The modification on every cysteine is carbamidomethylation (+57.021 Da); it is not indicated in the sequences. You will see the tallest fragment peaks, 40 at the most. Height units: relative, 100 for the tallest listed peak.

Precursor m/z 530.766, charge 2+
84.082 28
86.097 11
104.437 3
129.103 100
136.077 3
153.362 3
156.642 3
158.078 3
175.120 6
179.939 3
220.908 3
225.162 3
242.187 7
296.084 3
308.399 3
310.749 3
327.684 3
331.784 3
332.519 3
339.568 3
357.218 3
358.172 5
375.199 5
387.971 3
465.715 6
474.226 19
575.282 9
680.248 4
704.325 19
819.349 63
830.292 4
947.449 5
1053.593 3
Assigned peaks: 84.08: immonium K-NH3, 86.10: immonium L/I, 175.12: y1, 225.16: b2-NH3, 242.19: b2, 357.22: b3, 358.17: y3-NH3, 375.20: y3, 465.72: y8-NH3++, 474.23: y8++, 575.28: y5, 704.33: y6, 819.35: y7, 947.45: y8
Top candidate: LKDEAEAER (99%)
Formula: C43H73N13O18
Theoretical neutral mass: 1059.5197 Da
Intensity explained: 54%
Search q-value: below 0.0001
From protein: Ubiquitin-like domain-containing protein (FUG_LOCUS356233, A0A2H3G1L3)
Protein positions: 179-187
Observed mass: 1059.517 Da
Residues whose order the peaks leave open: A5-E6, A7-E8

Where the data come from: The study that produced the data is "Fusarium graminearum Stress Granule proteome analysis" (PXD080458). Sample source (organism): Fusarium graminearum. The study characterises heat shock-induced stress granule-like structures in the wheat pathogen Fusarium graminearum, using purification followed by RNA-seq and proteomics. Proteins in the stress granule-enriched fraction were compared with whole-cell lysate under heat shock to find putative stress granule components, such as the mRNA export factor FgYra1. Sample conditions: extract: stress granule-enriched fraction. Proteins were subjected to digestion with trypsin. What were the spectra measured on? Q Exactive.